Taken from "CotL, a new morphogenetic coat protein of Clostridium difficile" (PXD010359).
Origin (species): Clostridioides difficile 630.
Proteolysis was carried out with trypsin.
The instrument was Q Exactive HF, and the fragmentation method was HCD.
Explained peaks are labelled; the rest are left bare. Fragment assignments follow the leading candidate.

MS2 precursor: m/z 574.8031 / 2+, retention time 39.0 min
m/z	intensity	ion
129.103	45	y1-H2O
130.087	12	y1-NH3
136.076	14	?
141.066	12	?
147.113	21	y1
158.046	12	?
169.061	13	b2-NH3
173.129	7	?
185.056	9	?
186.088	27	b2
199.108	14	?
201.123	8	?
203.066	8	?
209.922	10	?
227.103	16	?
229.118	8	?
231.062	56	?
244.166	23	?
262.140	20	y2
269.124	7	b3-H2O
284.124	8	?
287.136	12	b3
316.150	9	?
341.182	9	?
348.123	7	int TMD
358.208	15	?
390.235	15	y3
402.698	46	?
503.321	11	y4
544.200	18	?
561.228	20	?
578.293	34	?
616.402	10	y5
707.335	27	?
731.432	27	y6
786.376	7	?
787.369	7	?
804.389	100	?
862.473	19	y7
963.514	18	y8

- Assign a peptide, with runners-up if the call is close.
  ANTMDLLKDK
Estimated confidence: 0.99

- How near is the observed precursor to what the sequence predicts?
  The calculated m/z equals 574.8026; accordingly, the error equals +0.8 ppm.

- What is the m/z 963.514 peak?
  The peak at m/z 963.514 comes from y8, that is, the last 8 residues (TMDLLKDK), charge 1+.

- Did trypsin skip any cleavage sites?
  Missed sites: 1, after K8.

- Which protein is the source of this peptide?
  Transcriptional regulator, Fur family (fur, Q18BE9), residues 2 to 11.